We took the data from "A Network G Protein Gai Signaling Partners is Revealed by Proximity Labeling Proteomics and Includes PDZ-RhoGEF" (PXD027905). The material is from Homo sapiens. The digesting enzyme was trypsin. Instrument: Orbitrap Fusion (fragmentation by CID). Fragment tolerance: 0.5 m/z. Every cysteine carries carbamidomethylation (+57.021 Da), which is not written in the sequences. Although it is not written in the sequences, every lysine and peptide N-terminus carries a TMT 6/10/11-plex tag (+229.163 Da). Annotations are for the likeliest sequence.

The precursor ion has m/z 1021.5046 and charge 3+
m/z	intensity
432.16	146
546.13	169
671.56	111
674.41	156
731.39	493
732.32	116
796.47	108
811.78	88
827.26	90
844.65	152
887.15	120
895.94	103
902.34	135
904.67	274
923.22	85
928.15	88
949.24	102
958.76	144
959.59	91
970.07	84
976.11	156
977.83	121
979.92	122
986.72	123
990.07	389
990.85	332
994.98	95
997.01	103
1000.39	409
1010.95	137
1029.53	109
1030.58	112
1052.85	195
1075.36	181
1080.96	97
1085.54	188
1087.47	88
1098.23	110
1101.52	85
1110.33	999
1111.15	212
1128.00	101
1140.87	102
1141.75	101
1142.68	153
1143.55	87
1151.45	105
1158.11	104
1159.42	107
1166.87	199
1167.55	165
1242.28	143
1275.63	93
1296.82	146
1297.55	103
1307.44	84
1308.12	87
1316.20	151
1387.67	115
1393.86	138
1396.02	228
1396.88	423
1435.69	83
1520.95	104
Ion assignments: 432.16 is y3 +CPR, 546.13 is y4 +N, 674.41 is y5 +Q, 731.39 is y6 +G, 844.65 is y7 +L, 1029.53 is y9 +NA, 1142.68 is y10 +L, 1080.96 is y20^2, 1296.82 is y24^2, 671.56 is b4, 1520.95 is b12, 811.78 is b13^2 +T, 904.67 is b15^2 +DA, 1110.33 is b19^2, 1166.87 is b20^2 +L, 1316.20 is b23^2 +GQN, 1275.63 is b10-H2O, 1307.44 is b23-H2O^2, 732.32 is y6+i, 1143.55 is y10+i
Call: LQSLCASGCSNITDAILNALGQNCPR
Conf.: highly likely, 90%
Lower-ranked matches: nothing close
Theoretical neutral mass: 3061.4946 Da; Precursor error: -0.9 ppm; Explained intensity: 38%; Bond coverage: 13 of 25; Protein match: F-box/LRR-repeat protein 20 (FBXL20, Q96IG2); Organism: Homo sapiens; Order not shown by the fragments: L1-Q2, S3-L4, C5-A6, S7-I12, D14-A15, N18-A19, C24-R26